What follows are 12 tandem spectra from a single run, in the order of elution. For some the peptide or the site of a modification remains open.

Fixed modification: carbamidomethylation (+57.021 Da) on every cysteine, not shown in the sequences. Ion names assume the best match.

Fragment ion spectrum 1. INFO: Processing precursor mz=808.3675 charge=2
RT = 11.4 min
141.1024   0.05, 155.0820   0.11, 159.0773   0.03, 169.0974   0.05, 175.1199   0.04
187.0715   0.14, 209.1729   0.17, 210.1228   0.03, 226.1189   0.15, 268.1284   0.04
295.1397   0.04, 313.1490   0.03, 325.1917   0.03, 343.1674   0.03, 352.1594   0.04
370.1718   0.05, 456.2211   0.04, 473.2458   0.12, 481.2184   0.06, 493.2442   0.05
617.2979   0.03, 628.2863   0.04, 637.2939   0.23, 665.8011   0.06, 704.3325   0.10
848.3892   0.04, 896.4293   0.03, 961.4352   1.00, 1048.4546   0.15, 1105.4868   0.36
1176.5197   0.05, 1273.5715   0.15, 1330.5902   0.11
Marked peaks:
175.1199,y1
473.2458,y4
617.2979,y6
704.3325,y7
848.3892,y9
961.4352,y10
481.2184,y10^2
1048.4546,y11
1105.4868,y12
1176.5197,y13
1273.5715,y14
637.2939,y14^2
1330.5902,y15
665.8011,y15^2
187.0715,b2
343.1674,b4
456.2211,y4-NH3
628.2863,y14-H2O^2
268.1284,b3-H2O
493.2442,b6-H2O
159.0773,a2
141.1024,int PA-CO
155.0820,int GP
169.0974,int PA
226.1189,int GPA
313.1490,int PAGS
Leading candidate: GEVGPAGSP[+15.9949]GSSGSP[+15.9949]GQR
ID confidence: 0.75

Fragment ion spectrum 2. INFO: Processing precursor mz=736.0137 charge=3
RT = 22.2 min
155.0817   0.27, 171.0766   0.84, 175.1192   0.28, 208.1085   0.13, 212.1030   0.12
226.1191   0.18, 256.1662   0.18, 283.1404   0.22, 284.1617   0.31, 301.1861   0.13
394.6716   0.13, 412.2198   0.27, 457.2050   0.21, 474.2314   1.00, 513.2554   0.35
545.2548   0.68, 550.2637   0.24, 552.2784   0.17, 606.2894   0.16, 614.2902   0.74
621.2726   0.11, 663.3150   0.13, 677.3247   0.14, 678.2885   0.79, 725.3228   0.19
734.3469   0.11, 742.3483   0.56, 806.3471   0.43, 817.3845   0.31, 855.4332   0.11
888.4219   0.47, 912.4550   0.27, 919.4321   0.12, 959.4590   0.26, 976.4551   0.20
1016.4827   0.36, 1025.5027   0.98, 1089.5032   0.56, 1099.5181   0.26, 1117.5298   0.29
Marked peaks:
175.1192,y1
474.2314,y4
621.2726,y5
678.2885,y6
806.3471,y7
919.4321,y8
976.4551,y9
1089.5032,y10
545.2548,y10^2
155.0817,b2
226.1191,b3
283.1404,b4
550.2637,b7
817.3845,b10
888.4219,b11
959.4590,b12
1016.4827,b13
1117.5298,b14
457.2050,y4-NH3
614.2902,y6-CH4SO
394.6716,y7-H2O^2
855.4332,y8-CH4SO
912.4550,y9-CH4SO
1025.5027,y10-CH4SO
513.2554,y10-CH4SO^2
208.1085,b3-H2O
742.3483,b9-H2O
1099.5181,b14-H2O
171.0766,int P[+15.9949]G
284.1617,int P[+15.9949]GL
412.2198,int P[+15.9949]GLQ
Leading candidate: GPAGPP[+15.9949]GPP[+15.9949]GAAGTP[+15.9949]GLQGM[+15.9949]P[+15.9949]GER
ID confidence: 0.60
Other possibilities: GPAGPP[+15.9949]GP[+15.9949]PGAAGTP[+15.9949]GLQGM[+15.9949]P[+15.9949]GER - 0.05
These differ only in where the modification sits.

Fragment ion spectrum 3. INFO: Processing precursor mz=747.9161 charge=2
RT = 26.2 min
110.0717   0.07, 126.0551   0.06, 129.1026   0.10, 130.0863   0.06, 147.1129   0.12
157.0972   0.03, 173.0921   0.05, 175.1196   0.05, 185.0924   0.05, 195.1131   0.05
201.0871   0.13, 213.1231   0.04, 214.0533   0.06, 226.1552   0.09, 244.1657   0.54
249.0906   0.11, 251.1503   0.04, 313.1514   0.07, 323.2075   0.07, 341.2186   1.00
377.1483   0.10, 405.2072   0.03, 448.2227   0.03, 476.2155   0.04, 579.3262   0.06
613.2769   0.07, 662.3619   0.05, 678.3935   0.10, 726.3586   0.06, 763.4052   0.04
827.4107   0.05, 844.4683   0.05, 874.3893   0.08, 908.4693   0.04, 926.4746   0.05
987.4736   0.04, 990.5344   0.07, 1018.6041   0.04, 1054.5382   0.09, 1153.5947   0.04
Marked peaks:
147.1129,y1
244.1657,y2
341.2186,y3
1018.6041,y9
249.0906,b2
377.1483,b3
476.2155,b4
613.2769,b5
726.3586,b6
827.4107,b7
926.4746,b8
1054.5382,b9
1153.5947,b10
129.1026,y1-H2O
130.0863,y1-NH3
226.1552,y2-H2O
323.2075,y3-H2O
185.0924,b2-CH4SO
313.1514,b3-CH4SO
662.3619,b6-CH4SO
763.4052,b7-CH4SO
405.2072,b7-H2O^2
908.4693,b8-H2O
990.5344,b9-CH4SO
448.2227,a4
195.1131,int PP
251.1503,int HL
110.0717,imm(H)
Leading candidate: TM[+15.9949]QVHLTVQVPPK at M+1
ID confidence: 0.99

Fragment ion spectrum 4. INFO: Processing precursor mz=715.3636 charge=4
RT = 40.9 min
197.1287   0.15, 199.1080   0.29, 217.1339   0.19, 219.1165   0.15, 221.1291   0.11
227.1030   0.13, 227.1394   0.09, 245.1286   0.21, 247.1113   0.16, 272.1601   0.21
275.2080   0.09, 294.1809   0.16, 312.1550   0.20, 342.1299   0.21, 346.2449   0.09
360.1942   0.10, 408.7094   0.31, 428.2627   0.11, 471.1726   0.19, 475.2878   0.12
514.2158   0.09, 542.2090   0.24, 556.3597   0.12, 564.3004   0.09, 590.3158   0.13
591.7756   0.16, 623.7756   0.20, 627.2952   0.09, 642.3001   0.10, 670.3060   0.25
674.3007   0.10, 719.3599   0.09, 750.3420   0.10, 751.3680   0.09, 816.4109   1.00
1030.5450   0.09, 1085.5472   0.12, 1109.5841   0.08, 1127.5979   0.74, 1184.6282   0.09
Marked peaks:
275.2080,y2
346.2449,y3
475.2878,y4
590.3158,y5
719.3599,y6
816.4109,y7
408.7094,y7^2
1030.5450,y9
1127.5979,y10
564.3004,y10^2
272.1601,b3
1109.5841,y10-H2O
627.2952,b12-H2O^2
750.3420,b14-H2O^2
197.1287,int PV
199.1080,int TP
219.1165,int VM[+15.9949]-CO
227.1030,int PE
247.1113,int VM[+15.9949]
312.1550,int PVD
342.1299,int PED
360.1942,int M[+15.9949]VL
471.1726,int PEDE
542.2090,int PEDEA
670.3060,int PEDEAK
Leading candidate: VATPVDWKDGDSVM[+15.9949]VLPTIPEDEAKK at M+2
ID confidence: 0.80
Other possibilities: VATP[+15.9949]VDWKDGDSVMVLPTIPEDEAKK at M+2 - 0.10
These differ only in where the modification sits.

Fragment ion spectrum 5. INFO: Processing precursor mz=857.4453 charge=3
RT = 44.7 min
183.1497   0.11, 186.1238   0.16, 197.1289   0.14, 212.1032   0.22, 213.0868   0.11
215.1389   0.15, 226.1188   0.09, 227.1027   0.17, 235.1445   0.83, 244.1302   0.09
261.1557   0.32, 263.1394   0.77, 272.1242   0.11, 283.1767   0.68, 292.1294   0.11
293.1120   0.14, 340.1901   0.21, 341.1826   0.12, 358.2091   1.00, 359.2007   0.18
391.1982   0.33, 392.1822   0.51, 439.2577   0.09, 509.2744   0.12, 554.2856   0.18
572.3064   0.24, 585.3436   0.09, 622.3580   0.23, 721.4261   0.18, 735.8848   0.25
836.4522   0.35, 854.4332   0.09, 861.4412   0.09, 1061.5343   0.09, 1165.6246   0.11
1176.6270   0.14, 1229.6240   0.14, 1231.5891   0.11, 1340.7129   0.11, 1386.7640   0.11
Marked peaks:
261.1557,y2
358.2091,y3
1061.5343,y10
1229.6240,y12
263.1394,b2
392.1822,b3
1340.7129,b12
244.1302,y2-NH3
341.1826,y3-NH3
1165.6246,y12-CH4SO
854.4332,b16-NH3^2
235.1445,a2
186.1238,int GK
197.1289,int VP
212.1032,int PN
213.0868,int DP
227.1027,int PE
283.1767,int PGK
293.1120,int YQ[+0.9840]
340.1901,int Q[+0.9840]IP
439.2577,int PEIV
509.2744,int PGKPE
554.2856,int PEIVD
622.3580,int PGKPEI
Leading candidate: VYQ[+0.9840]IPGKPEIVDPASELM[+15.9949]AGVPNK at M+1
ID confidence: 0.85

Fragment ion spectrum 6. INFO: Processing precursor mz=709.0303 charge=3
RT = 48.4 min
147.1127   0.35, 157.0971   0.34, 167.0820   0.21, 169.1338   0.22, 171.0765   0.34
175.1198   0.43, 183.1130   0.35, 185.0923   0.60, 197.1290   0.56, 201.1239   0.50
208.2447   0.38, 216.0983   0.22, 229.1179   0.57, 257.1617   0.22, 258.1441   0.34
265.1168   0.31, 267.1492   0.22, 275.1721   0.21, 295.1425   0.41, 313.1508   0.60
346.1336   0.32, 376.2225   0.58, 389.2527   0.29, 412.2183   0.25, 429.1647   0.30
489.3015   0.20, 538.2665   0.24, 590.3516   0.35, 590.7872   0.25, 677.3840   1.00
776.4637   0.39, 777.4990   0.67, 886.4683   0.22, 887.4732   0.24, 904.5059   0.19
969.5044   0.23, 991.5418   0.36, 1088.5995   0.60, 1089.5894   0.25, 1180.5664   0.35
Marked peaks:
147.1127,y1
275.1721,y2
376.2225,y3
489.3015,y4
590.3516,y5
677.3840,y6
776.4637,y7
904.5059,y8
991.5418,y9
1088.5995,y10
229.1179,b2
257.1617,y2-H2O
258.1441,y2-NH3
887.4732,y8-NH3
201.1239,a2
157.0971,int PS-CO
167.0820,int PS-H2O
185.0923,int PS
216.0983,int SQ
295.1425,int PSQ-H2O
313.1508,int PSQ
412.2183,int PSQV
Leading candidate: LDTTEDTFLPSQVSTLTQK at M+1
ID confidence: 0.99

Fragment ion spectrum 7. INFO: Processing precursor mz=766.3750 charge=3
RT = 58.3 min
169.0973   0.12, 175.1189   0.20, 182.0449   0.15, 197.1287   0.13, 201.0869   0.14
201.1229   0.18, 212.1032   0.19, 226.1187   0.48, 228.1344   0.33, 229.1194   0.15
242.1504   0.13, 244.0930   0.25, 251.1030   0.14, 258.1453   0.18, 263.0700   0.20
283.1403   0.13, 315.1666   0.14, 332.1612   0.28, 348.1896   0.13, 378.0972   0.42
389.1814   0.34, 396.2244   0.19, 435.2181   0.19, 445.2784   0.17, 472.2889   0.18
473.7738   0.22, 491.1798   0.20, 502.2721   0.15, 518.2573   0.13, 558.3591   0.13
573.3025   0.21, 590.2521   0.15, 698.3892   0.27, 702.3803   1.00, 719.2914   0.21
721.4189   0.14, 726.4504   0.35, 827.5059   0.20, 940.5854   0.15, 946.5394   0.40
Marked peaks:
445.2784,y4
558.3591,y5
721.4189,y6
946.5394,y8
473.7738,y8^2
263.0700,b2
378.0972,b3
491.1798,b4
590.2521,b5
719.2914,b6
258.1453,y2-NH3
348.1896,int YLA
389.1814,int PQY
573.3025,int PQYLA
Leading candidate: DM[+15.9949]DLVEVNEAFAPQYLAVQK at M+1
ID confidence: 0.50
Other possibilities: DM[+15.9949]DLVEVN[+0.9840]EAFAPQYLAVQK - 0.40
The extra dalton could be deamidation or an isotope peak.

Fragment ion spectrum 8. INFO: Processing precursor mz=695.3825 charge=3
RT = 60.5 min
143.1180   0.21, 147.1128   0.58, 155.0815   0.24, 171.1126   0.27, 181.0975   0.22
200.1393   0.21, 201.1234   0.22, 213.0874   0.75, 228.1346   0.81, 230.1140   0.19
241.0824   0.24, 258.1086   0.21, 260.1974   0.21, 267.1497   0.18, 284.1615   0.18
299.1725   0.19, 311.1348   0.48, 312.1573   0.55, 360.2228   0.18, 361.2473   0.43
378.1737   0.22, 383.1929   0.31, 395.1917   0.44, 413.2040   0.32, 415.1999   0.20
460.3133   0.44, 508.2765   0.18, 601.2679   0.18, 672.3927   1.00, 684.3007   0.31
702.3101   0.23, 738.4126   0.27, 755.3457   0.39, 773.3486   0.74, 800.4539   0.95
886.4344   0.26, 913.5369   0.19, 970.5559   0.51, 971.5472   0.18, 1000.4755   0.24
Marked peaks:
147.1128,y1
260.1974,y2
361.2473,y3
460.3133,y4
672.3927,y6
800.4539,y8
913.5369,y9
970.5559,y10
415.1999,b4
601.2679,b6
702.3101,b7
773.3486,b8
886.4344,b9
1000.4755,b10
684.3007,b7-H2O
755.3457,b8-H2O
143.1180,int GI-CO
171.1126,int GI
200.1393,int LN-CO
201.1234,int VT
213.0874,int PD
228.1346,int LN
284.1615,int P[+15.9949]GI
299.1725,int ALN
312.1573,int PDV
383.1929,int APDV
413.2040,int PDVT
Leading candidate: MP[+15.9949]GIDATALNLGLGAPDVTLK at M+1
ID confidence: 0.55
Other possibilities: M[+15.9949]PGIDATALNLGLGAPDVTLK at M+1 - 0.45
These differ only in where the modification sits.

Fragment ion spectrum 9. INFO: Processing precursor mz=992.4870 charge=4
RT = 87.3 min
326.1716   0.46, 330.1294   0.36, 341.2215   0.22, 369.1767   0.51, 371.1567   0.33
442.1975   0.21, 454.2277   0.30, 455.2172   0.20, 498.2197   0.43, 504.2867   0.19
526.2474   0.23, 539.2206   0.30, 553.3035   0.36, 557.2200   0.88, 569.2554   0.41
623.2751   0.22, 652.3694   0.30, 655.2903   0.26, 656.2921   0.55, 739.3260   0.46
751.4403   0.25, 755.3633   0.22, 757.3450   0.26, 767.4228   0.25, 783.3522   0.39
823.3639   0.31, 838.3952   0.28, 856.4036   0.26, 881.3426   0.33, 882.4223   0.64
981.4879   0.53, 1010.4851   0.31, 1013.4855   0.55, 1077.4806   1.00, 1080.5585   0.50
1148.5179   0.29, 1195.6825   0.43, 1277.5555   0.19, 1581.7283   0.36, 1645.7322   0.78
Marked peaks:
623.2751,y5
881.3426,y7
1077.4806,y9
1148.5179,y10
1277.5555,y11
739.3260,y13^2
1645.7322,y15
823.3639,y15^2
330.1294,b3
526.2474,b5
655.2903,b6
783.3522,b8
882.4223,b9
981.4879,b10
1080.5585,b11
1013.4855,y9-CH4SO
1581.7283,y15-CH4SO
326.1716,int EPV
369.1767,int PAAE
371.1567,int PGTD
454.2277,int PVEGA
455.2172,int EEPV
498.2197,int PAAEE
557.2200,int PGTDAD
569.2554,int PAAEEA
656.2921,b6 isotope
Leading candidate: AEEPVEGAVVVPGTDADVTVATLVPAAEEAPVEEAEM[+15.9949]EK at M+2
ID confidence: 0.90

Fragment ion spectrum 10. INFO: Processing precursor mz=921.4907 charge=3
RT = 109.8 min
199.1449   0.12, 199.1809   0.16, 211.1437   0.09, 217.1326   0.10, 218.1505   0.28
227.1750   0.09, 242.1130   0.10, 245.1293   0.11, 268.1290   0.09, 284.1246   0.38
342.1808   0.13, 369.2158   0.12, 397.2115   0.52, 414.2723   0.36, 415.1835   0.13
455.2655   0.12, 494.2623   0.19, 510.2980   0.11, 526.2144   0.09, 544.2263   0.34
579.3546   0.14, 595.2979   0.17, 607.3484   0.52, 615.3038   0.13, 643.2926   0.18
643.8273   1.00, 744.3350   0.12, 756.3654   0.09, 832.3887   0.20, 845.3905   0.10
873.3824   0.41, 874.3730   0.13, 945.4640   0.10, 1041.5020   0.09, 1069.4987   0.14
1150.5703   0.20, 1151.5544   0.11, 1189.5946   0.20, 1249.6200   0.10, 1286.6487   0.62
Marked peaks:
218.1505,y2
414.2723,y4
832.3887,y7
945.4640,y8
1189.5946,y10
595.2979,y10^2
1286.6487,y11
643.8273,y11^2
227.1750,b2
510.2980,b5
199.1809,a2
284.1246,int PGE
342.1808,int PPF
397.2115,int IPGE
415.1835,int PSTE
455.2655,int PPFI
494.2623,int PGELP
544.2263,int PSTEE
607.3484,int PGELPI
643.2926,int PSTEEV
744.3350,int PPFICE
Leading candidate: LIPGELPIPSTEEVPPFICEEPVAK at M+1
ID confidence: 0.90

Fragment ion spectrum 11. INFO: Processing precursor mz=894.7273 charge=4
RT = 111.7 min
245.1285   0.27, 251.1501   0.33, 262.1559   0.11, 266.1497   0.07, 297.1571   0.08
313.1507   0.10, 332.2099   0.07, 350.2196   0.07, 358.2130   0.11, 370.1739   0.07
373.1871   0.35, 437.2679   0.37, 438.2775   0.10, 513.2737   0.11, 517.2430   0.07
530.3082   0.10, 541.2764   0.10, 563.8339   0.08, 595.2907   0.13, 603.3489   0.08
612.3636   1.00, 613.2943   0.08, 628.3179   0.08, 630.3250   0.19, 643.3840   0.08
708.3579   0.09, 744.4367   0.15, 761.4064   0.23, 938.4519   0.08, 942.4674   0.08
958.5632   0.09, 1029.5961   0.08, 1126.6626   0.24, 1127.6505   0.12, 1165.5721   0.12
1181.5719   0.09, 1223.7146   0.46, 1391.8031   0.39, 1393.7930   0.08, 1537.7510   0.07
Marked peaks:
530.3082,y4
643.3840,y5
744.4367,y6
958.5632,y8
1029.5961,y9
1126.6626,y10
563.8339,y10^2
1223.7146,y11
612.3636,y11^2
1391.8031,y13
370.1739,b4
517.2430,b5
630.3250,b6
942.4674,b10
513.2737,y4-NH3
603.3489,y11-H2O^2
613.2943,b6-NH3
245.1285,a3
266.1497,int PAP
297.1571,int QPA
313.1507,int TNP
358.2130,int PFL
373.1871,int PFQ
541.2764,int PFQPA
Leading candidate: ASNPFLPSGAPTTGPSITNPFQPAPPATLTLNQLR at M+2
ID confidence: 0.70
Other possibilities: ASNPFLPSGAPTTGPSITN[+0.9840]PFQPAPPATLTLNQLR at M+1 - 0.15
The extra dalton could be deamidation or an isotope peak.

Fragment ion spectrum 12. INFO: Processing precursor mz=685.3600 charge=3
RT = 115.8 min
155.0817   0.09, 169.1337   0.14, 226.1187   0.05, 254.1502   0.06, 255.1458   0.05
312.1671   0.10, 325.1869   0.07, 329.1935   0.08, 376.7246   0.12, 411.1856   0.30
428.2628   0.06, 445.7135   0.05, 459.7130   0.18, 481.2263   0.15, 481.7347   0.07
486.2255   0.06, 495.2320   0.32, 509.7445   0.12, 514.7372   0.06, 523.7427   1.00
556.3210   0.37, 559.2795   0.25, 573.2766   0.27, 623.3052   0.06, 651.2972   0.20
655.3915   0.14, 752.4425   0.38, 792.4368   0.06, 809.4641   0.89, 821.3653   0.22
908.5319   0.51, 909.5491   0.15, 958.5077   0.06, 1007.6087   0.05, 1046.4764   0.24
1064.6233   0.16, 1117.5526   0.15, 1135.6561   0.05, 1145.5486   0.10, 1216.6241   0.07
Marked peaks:
1007.6087,y9
1064.6233,y10
792.4368,y14^2
1046.4764,b9
Leading candidate: LNNQYQPMGPNPRVPLSK at M+1
ID confidence: 0.25
Other possibilities: LN[+0.9840]NQYQPMGPNPRVPLSK - 0.10
The extra dalton could be deamidation or an isotope peak.

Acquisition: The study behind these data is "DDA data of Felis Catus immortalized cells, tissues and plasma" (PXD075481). The specimen is from Felis catus. Resource study building a PeptideAtlas of the domestic cat proteome from immortalized feline cell lines, several tissues and serum using DDA proteomics. Tissues come from a single healthy cat, acquired as technical replicate runs; the aim is identification coverage, not comparison between groups. Tissue homogenized in 8 M urea, reduced (TCEP), alkylated (iodoacetamide), trypsin digested, C18 cleaned; nanoLC DDA on Q Exactive HF, mostly 4 h gradients, three replicate runs per tissue. Recorded for this sample: material: brain tissue; health: healthy. Proteins were proteolysed with trypsin. Tandem mass spectra were obtained on Q Exactive HF by means of HCD fragmentation.